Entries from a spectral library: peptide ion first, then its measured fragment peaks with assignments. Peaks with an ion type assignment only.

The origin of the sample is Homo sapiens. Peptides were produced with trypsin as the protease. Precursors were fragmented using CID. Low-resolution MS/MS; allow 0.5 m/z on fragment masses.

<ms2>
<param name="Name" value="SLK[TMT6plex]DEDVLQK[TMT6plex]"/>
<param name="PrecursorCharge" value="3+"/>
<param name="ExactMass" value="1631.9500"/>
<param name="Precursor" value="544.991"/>
<Mz>376.29 459.34 487.33 504.29 505.33 508.73 539.15 617.42 618.38 629.26 673.59</Mz>
<ab>53.9 40.7 13.4 100.0 22.2 39.5 30.9 63.7 17.8 18.9 14.3</ab>
<label>"y1" "b6^2" "y2-17" "y2" "y2 iso1" "b7^2" "parent-18^3" "y3" "y3 iso1" "b9^2" "b4"</label>
</ms2>
Conf.: 98%

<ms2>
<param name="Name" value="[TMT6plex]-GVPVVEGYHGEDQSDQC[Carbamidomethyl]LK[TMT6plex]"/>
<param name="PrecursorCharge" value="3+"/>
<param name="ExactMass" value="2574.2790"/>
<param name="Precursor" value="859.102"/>
<Mz>376.29 386.33 582.44 584.60 612.98 649.44 677.37 681.47 735.15 760.48 773.61 777.45 778.43 799.15 810.52 811.51 867.50 883.67 892.43 900.19 964.16 979.48 980.51 1030.57 1031.56 1090.51 1095.86 1100.74 1107.54 1108.53 1222.52 1408.63 1409.61</Mz>
<ab>16.2 23.4 16.8 30.5 18.0 18.4 16.2 16.3 100.0 17.9 49.0 49.7 24.1 40.6 32.1 17.3 18.6 25.0 17.3 74.4 20.7 27.9 16.9 53.7 34.7 19.0 39.4 17.4 31.8 18.6 16.7 31.3 30.1</ab>
<label>"y1" "b2" "b4" "b9^2" "b10^2" "y3" "b11^2" "b5" "b12^2" "y4-17" "y11^2" "y4" "y4 iso1" "b13^2" "b6" "b6 iso1" "b7" "y13^2" "y5" "b15^2" "b16^2" "y6" "y6 iso1" "b8" "b8 iso1" "y7-17" "y17^2" "b18^2" "y7" "y7 iso1" "y8" "y10" "y10 iso1"</label>
</ms2>
Conf.: 99%